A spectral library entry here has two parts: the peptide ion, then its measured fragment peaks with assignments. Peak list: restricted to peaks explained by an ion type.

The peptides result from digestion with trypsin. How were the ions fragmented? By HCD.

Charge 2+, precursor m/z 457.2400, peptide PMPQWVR
70.066 100 Imm-P
72.082 24 Imm-V
101.071 1 Imm-Q
104.053 8 Imm-M
112.087 3 Imm-R-NH3
158.093 3 y1-NH3
159.092 1 Imm-W
175.119 23 y1
198.124 3 internal PQ-CO
201.106 66 a2
226.119 13 internal PQ
229.101 14 b2
334.680 5 y5-NH3 2+
343.193 29 y5 2+
412.201 5 internal PQW
443.240 3 y3-NH3
460.267 13 y3
511.268 3 internal PQWV
571.300 3 y4-NH3
588.323 15 y4
668.352 5 y5-NH3
685.378 85 y5
816.424 5 y6
Assignment confidence: 0.99

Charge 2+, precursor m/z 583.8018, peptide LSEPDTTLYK
84.045 13 Imm-E-H2O
84.082 6 Imm-K-NH3
86.097 100 Imm-L/I
102.056 40 Imm-E
129.103 9 y1-H2O
130.087 6 y1-NH3
136.076 23 Imm-Y
147.113 13 y1
173.129 47 a2
183.113 32 b2-H2O
185.092 3 internal PD-CO
189.087 7 internal SE-CO
199.072 13 internal SE-H2O
201.124 45 b2
213.087 5 internal PD
215.139 3 internal TL
217.082 6 internal SE
296.125 4 internal SEP-H2O
302.172 15 a3
310.177 16 y2
312.156 11 b3-H2O
314.135 9 internal SEP
415.182 5 internal PDTT
419.221 13 y7 2+
423.261 7 y3
524.309 6 y4
528.268 7 internal PDTTL
625.357 9 y5
691.328 4 internal PDTTLY
740.386 7 y6
837.436 41 y7
948.467 4 y8-H2O
966.480 6 y8
1053.509 12 y9
Assignment confidence: 0.99

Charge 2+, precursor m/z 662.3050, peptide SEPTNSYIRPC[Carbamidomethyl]
136.076 100 Imm-Y
189.087 41 a2
199.072 21 b2-H2O
217.083 34 b2
276.102 43 y2
313.154 15 internal PTN
432.204 31 y3
545.291 26 y4
554.266 53 y9 2+
708.349 30 y5
795.376 43 y6
909.427 79 y7
1010.476 45 y8
1107.534 32 y9
Assignment confidence: 0.99

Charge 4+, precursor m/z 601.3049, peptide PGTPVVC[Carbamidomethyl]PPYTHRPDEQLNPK
226.155 13 y2-H2O
244.166 55 y2
256.129 36 b3
296.197 16 internal PVV
358.209 10 y3
424.258 10 a5
434.240 15 b5-H2O
452.251 51 b5
532.272 11 y13 3+
533.311 24 b6-H2O
551.320 30 b6
564.622 41 y14 3+
749.380 16 y12 2+
797.904 60 y13 2+
846.430 100 y14 2+
905.457 12 b9
926.443 20 y15 2+
975.983 10 y16 2+
Assignment confidence: 0.99